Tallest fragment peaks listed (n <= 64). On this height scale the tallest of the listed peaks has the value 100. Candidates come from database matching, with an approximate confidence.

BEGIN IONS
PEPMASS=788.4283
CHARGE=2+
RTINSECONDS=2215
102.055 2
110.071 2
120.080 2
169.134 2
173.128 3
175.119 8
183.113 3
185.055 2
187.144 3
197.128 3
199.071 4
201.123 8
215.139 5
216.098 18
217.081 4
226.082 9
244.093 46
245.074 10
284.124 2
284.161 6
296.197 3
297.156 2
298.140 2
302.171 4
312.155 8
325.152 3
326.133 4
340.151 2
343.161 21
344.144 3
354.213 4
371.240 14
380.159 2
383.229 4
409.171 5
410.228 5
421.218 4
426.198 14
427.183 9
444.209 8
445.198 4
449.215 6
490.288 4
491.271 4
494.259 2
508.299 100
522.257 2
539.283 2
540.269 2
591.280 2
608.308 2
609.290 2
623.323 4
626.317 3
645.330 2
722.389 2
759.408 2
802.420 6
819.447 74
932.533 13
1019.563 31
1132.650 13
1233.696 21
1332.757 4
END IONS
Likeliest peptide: NEVTLSIPVDHPVR
Confidence in the match: 0.99
Modifications: none | Formula: C69H114N20O22 | Precursor error: +0.2 ppm
Ions assigned: 508.30 (y4+); 819.45 (y7+); 244.09 (b2+); 1019.56 (y9+); 343.16 (b3+); 1233.70 (y11+); 216.10 (a2+); 426.20 (b4-H2O+); 371.24 (y3+); 932.53 (y8+); 1132.65 (y10+); 226.08 (b2-H2O+); 427.18 (b4-NH3+); 201.12 (int(VT)); 175.12 (y1+); 444.21 (b4+); 312.16 (int(PVD)); 449.22 (int(PVDH)); 802.42 (y7-NH3+); 284.16 (int(TLS-H2O)); 410.23 (y7++); 215.14 (int(TL)); 491.27 (y4-NH3+); 354.21 (y3-NH3+); 490.29 (y4-H2O+); 623.32 (y5+); 1332.76 (y12+); 326.13 (b3-NH3+); 302.17 (int(TLS)); 197.13 (int(PV)); 325.15 (b3-H2O+); 626.32 (b6-H2O+); 183.11 (int(VT-H2O)); 173.13 (int(VT-CO)); 187.14 (int(TL-CO)); 540.27 (b5-NH3+); 169.13 (int(PV-CO)); 110.07 (immonium H); 539.28 (b5-H2O+); 102.06 (immonium E); 722.39 (y6+)

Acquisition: Recorded for this sample: run type: standard. Fragmentation was carried out by HCD. These are synthetic peptides, not a digest.